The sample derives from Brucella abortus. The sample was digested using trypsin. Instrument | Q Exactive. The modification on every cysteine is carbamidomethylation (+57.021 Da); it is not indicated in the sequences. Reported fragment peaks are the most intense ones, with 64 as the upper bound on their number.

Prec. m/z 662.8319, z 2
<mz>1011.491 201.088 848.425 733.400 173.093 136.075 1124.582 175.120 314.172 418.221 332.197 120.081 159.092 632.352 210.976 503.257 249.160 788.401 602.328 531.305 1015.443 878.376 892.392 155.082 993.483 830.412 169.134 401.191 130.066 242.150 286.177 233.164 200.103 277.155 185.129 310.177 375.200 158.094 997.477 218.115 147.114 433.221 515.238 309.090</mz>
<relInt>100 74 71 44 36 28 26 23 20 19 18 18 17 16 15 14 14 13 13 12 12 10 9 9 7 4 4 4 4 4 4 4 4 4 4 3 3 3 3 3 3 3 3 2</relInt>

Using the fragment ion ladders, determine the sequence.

In neutral form, the 2+ precursor at m/z 662.8319 has a mass of 1323.649 Da.

Here is the y series, read from the C-terminus and starting from water plus a proton (19.018):
y1 175.120: +156.102 = R
y3 418.221: +243.101 = possibly D + Q, or E + N, or G + W (order not shown)
y4 531.305: +113.084 = L/I
y5 632.352: +101.047 = T
y6 733.400: +101.048 = T
y7 848.425: +115.025 = D
y8 1011.491: +163.066 = Y
y9 1124.582: +113.091 = L/I
From the last y ion up to MH+: 200.07 = possibly A + E (order not shown)

b ladder, read from the N-terminal end, beginning with a proton (1.007):
b2 201.088: +200.081 = possibly A + E (order not shown)
b3 314.172: +113.084 = L/I

The steps fix [200.081]LYDTTL[243.101]R, where a mass stands for residues that they leave open. L stands for leucine or isoleucine, which have the same mass.

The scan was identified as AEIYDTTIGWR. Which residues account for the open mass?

200.081 Da is AE, whose residues add up to 200.080.
243.101 Da is GW, whose residues add up to 243.101.
Peptide mass: 1323.646 Da (calculated).

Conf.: confident
Interpreted peaks:
imm(Y): 136.075
y1-17: 158.094
imm(W): 159.092
a2: 173.093
y1: 175.120
b2: 201.088
int(IY-28): 249.160
int(IY): 277.155
a3: 286.177
b3: 314.172
y3-17: 401.191
y3: 418.221
y4: 531.305
y5: 632.352
y6: 733.400
y7-18: 830.412
y7: 848.425
y8-18: 993.483
y8: 1011.491
y9: 1124.582